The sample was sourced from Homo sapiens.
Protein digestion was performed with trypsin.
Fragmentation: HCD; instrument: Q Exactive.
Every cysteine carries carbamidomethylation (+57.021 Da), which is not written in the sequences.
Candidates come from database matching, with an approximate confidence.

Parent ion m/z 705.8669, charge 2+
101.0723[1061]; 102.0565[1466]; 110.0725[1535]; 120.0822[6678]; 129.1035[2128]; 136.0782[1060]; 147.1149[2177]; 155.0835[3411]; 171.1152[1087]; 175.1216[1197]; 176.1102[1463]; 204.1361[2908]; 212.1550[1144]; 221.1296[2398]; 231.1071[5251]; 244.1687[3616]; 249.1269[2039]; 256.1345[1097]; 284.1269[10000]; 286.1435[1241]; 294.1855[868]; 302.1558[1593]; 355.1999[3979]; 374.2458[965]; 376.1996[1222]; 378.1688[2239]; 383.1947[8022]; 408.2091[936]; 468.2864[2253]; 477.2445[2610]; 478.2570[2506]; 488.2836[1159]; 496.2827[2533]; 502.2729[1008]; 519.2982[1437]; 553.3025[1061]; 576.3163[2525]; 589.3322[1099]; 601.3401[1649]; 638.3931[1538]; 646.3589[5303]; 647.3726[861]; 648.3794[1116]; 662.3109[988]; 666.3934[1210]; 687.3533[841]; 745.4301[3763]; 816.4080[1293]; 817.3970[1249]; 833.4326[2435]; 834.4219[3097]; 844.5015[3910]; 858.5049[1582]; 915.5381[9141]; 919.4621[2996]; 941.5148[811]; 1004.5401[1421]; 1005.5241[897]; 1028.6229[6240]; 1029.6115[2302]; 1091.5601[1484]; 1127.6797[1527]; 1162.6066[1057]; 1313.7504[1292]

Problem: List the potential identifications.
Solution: FTASCPVSAFVPK, 0.98

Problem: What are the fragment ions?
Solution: y(1) = 147.1149; y(2) = 244.1687; y(6) = 648.3794; y(8) = 844.5015; y(9) = 1004.5401; y(10) = 1091.5601; y(11) = 1162.6066; b(2) = 249.1269; y(1)-H2O = 129.1035; b(3)-H2O = 302.1558; a(2) = 221.1296; imm F = 120.0822

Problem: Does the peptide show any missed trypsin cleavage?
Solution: Count: 0.

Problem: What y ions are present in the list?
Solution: y1, y2, y6, y8, y9, y10 and y11.

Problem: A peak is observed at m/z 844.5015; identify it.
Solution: m/z 844.5015 is due to y(8), that is, the last 8 residues (PVSAFVPK), charge 1+.

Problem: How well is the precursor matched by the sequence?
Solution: The theoretical m/z is 705.8579, which gives an error of +12.7 ppm.